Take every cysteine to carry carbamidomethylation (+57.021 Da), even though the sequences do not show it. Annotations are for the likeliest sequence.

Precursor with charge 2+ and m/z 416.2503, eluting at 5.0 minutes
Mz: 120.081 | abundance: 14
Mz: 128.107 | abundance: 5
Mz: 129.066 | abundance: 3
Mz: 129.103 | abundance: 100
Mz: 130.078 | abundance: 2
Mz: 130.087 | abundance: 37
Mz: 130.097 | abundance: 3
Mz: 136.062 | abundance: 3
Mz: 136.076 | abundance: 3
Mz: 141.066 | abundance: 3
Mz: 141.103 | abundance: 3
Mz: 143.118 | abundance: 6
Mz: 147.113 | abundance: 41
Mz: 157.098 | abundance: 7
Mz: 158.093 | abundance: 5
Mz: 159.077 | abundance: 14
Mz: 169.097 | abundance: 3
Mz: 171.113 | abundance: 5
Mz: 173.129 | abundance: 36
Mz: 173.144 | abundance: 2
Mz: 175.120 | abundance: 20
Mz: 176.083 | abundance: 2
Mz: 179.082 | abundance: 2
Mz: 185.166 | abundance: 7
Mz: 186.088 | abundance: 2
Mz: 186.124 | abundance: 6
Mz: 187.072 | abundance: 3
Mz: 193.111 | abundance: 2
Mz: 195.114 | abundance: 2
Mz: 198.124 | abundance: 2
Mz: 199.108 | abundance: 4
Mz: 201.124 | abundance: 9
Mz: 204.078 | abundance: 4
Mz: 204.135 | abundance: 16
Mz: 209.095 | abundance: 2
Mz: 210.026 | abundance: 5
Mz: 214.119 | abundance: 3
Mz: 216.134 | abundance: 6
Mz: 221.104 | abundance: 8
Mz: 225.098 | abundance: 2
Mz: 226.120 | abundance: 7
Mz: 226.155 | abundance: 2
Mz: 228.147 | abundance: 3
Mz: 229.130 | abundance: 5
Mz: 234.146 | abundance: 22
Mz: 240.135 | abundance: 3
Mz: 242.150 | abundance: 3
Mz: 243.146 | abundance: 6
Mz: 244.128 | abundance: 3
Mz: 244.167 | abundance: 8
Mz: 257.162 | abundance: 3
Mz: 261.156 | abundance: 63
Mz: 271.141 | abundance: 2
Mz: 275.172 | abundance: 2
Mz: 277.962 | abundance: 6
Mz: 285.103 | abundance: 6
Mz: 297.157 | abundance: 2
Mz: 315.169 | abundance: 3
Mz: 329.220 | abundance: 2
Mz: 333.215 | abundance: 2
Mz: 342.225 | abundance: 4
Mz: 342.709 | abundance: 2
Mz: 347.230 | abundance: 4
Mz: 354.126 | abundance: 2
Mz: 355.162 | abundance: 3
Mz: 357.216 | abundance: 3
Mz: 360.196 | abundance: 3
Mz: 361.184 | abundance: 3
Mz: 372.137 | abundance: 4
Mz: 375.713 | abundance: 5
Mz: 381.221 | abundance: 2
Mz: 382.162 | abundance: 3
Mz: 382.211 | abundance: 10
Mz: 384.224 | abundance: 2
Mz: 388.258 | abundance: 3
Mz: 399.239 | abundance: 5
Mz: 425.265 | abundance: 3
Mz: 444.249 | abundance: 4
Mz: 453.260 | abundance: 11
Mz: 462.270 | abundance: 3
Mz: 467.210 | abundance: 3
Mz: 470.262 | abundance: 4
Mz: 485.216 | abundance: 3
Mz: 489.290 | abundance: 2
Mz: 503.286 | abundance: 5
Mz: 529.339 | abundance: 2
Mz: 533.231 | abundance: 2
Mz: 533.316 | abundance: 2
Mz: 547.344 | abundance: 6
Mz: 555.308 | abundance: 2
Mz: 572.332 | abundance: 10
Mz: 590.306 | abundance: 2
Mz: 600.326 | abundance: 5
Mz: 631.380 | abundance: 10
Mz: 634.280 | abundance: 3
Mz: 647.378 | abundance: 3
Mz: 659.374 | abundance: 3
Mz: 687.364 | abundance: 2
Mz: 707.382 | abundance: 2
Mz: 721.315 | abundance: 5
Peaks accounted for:
147.113	y1+ +K
275.172	y2+ +Q
388.258	y3+ +I
503.286	y4+ +D
631.380	y5+ +K
201.124	b2+ +SI
329.220	b3+ +K
444.249	b4+ +D
129.103	y1-H2O+
130.087	y1-NH3+
257.162	y2-H2O+
173.129	a2+
357.216	internal IKD
Candidates, best first:
1. SIKDIQK	0.90
Precursor mass error: -0.1 ppm; Intensity explained: 36%; Bonds covered: 5 of 6; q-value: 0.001; Order not fixed by the main ion series: S1-I2

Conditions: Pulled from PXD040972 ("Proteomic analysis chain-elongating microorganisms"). Proteolysis: trypsin. Acquisition: HCD on Q Exactive.